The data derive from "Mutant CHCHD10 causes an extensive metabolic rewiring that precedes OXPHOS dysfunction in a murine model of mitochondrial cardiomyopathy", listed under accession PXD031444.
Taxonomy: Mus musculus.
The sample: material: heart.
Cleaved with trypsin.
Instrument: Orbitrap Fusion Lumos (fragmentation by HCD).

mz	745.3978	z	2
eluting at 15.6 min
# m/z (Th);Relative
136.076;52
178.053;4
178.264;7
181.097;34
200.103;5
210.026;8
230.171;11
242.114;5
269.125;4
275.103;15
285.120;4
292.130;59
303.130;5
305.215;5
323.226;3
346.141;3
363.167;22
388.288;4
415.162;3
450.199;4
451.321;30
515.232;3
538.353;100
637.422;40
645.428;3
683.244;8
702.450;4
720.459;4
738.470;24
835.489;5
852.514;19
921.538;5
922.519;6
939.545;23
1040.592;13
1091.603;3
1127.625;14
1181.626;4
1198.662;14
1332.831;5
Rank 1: YQASTSNTVSK[+304.2071] [almost certain]
PTMs: a TMTpro tag on K11
Elemental formula: C57[13C]7H105N15[15N]2O23
Explained intensity: 81%
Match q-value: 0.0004
Taxon: Mus musculus
Neutral mass: 1488.781 Da
Order not fixed by the main ion series: Y1-Q2
Matched peaks: 136.076 = immonium Y | 200.103 = int QA | 275.103 = b2-NH3 | 285.120 = int TSN-H2O | 292.130 = b2 | 303.130 = int TSN | 305.215 = whole tag | 346.141 = b3-NH3 | 363.167 = b3 | 450.199 = b4 | 451.321 = y1 | 538.353 = y2 | 637.422 = y3 | 720.459 = y4-H2O | 738.470 = y4 | 835.489 = y5-NH3 | 852.514 = y5 | 921.538 = y6-H2O | 922.519 = y6-NH3 | 939.545 = y6 | 1040.592 = y7 | 1127.625 = y8 | 1181.626 = y9-NH3 | 1198.662 = y9